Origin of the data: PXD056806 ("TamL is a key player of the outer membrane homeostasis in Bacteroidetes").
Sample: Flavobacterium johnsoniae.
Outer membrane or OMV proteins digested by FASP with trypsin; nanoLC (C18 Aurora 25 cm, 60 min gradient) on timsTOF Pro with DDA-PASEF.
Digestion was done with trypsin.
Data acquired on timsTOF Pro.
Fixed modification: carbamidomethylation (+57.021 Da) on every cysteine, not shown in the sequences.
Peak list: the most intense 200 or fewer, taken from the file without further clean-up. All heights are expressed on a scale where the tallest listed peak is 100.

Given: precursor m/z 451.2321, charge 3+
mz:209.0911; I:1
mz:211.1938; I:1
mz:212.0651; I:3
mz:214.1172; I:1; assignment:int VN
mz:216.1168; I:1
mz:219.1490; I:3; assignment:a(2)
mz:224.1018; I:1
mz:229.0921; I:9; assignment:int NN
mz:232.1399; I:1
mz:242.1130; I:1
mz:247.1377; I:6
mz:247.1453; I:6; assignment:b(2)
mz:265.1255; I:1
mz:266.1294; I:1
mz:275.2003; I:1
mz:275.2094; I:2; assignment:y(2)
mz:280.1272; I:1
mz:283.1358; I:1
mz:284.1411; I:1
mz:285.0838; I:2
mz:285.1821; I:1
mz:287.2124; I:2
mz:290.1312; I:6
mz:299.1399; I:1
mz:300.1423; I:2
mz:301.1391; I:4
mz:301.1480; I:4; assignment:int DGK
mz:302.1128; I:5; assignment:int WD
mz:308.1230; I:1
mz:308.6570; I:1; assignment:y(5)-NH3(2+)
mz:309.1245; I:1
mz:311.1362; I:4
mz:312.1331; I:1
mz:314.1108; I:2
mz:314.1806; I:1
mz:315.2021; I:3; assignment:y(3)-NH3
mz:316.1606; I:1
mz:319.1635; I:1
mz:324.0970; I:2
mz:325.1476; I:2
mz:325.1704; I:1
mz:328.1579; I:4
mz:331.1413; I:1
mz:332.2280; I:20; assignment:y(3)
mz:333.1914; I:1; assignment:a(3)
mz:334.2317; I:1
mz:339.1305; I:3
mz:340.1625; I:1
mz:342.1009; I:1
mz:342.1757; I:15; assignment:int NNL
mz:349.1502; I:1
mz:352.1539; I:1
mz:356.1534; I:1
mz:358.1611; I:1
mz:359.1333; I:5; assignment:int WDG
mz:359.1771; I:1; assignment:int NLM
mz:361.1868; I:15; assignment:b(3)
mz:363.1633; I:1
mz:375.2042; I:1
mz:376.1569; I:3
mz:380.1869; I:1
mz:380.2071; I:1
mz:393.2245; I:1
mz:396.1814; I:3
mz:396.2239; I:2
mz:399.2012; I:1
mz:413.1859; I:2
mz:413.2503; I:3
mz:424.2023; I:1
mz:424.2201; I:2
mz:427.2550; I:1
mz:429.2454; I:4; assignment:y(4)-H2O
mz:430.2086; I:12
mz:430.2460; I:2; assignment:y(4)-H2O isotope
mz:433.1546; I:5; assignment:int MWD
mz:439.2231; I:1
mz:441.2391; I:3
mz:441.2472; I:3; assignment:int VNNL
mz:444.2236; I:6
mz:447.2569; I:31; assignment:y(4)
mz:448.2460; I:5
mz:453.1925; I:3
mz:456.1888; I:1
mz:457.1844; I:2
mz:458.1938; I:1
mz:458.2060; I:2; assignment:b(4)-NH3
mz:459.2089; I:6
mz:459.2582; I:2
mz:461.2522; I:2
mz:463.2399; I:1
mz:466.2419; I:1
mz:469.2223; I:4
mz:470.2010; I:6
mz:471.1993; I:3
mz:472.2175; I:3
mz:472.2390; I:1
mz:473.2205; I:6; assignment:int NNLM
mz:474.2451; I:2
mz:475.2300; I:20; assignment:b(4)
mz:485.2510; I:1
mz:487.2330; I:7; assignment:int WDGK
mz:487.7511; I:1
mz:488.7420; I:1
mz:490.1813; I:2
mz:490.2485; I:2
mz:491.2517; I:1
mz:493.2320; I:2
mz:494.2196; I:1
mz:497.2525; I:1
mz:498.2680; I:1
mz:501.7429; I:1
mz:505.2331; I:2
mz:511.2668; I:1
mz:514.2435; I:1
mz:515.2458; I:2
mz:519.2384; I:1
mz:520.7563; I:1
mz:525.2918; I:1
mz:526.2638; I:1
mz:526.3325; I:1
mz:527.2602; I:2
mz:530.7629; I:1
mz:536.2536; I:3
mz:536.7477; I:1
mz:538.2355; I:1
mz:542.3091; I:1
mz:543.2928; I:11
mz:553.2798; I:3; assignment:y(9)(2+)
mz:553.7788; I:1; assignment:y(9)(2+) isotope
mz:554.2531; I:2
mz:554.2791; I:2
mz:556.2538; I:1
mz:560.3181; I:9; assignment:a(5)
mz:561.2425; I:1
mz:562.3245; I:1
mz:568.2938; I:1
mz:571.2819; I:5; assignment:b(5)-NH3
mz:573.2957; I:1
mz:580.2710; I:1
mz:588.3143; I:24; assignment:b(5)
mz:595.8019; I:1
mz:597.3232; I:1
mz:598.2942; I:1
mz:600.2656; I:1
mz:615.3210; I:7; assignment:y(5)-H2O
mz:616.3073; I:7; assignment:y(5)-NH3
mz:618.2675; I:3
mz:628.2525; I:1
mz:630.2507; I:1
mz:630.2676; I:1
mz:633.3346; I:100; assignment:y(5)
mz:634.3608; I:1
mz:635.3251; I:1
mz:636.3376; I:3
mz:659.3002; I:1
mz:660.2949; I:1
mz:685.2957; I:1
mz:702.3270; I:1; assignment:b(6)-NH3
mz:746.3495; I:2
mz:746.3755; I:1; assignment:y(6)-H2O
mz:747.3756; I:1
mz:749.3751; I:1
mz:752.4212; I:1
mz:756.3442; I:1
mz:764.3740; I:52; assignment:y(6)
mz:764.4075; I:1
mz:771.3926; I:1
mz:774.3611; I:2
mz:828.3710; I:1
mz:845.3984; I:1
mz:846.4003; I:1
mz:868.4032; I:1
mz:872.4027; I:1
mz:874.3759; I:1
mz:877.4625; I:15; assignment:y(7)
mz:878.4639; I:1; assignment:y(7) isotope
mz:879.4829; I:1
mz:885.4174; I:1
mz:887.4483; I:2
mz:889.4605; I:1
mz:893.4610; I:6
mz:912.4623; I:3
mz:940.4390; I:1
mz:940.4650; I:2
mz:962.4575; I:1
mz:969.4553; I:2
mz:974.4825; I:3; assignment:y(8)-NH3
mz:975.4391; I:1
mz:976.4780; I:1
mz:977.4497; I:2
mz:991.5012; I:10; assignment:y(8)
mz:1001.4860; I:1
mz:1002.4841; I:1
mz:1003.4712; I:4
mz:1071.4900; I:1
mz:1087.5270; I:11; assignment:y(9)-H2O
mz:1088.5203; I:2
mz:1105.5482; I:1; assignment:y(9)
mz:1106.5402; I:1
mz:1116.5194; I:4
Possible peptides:
1. FVNNLMWDGKK, 0.99
Mass error: -0.7 ppm
Matched intensity: 60%
Bond coverage: 8 of 10
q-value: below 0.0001
From protein: Small ribosomal subunit protein uS7 (rpsG, A5FMY4)
Taxon: Flavobacterium johnsoniae
Neutral mass: 1350.674 Da